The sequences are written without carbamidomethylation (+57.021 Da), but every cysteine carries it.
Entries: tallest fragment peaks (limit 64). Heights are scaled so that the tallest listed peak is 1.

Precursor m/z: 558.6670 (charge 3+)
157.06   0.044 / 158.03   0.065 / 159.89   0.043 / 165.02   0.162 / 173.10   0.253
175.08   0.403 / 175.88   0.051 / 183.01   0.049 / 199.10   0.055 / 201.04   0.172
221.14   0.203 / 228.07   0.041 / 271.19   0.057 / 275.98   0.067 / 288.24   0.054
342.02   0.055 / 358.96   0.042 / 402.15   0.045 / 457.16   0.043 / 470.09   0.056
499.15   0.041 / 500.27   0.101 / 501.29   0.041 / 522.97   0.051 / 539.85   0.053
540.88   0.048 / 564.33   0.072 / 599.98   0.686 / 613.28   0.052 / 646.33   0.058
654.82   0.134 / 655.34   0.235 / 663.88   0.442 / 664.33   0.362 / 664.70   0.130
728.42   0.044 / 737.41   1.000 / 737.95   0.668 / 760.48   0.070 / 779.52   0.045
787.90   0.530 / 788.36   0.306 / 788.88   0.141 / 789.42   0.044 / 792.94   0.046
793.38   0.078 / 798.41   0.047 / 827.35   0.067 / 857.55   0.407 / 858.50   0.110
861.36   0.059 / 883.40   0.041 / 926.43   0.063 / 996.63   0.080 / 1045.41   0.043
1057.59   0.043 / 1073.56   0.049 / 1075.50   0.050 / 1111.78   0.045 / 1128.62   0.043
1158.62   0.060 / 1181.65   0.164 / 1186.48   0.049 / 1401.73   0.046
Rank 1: VTFQANRPFLVLIR
Estimated probability: 99%
Molecular formula: C79H128N22O18 | Precursor error: +0.9 ppm | Intensity explained: 56% | Stretches of unproven order: N6-R7, V11-L12
Peak annotations: 157.06 is y1-H2O+, 158.03 is y1-NH3+, 173.10 is a2+, 175.08 is y1+, 183.01 is b2-H2O+, 201.04 is b2+, 271.19 is y2-NH3+, 288.24 is y2+, 500.27 is y4+, 501.29 is y4+ 13C, 564.33 is y9++, 599.98 is y10++, 613.28 is y5+, 654.82 is y11-H2O++, 663.88 is y11++, 737.41 is y12++, 760.48 is y6+, 787.90 is y13++, 857.55 is y7+, 858.50 is y7+ 13C, 996.63 is y8-NH3+, 1181.65 is y10-NH3+

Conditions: The digestion used trypsin. The technique used to fragment the peptides was HCD. Expect fragment mass errors of up to 0.5 m/z.